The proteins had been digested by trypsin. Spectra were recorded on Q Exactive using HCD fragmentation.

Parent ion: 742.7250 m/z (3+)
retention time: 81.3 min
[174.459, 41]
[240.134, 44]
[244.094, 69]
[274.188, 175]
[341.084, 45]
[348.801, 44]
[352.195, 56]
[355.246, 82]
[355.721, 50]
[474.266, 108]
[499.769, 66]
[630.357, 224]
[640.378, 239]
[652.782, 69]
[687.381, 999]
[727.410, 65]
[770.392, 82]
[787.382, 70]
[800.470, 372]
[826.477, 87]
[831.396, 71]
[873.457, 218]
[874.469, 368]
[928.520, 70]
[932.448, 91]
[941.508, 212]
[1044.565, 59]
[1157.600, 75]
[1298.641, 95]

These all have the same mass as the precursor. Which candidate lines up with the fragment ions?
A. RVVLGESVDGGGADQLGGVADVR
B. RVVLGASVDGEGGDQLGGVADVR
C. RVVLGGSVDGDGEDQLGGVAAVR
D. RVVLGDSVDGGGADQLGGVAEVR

Choose D, RVVLGDSVDGGGADQLGGVAEVR. b and y ion matches: 3 for A, 2 for B, 2 for C and 14 for D.

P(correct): 0.99
Peaks accounted for: 274.188 = y2; 474.266 = y4; 630.357 = y6; 687.381 = y7; 800.470 = y8; 928.520 = y9; 355.246 = b3; 640.378 = b6; 727.410 = b7; 826.477 = b8; 941.508 = b9; 499.769 = b10(2+); 1298.641 = b14; 770.392 = b16(2+); 244.094 = int. DQ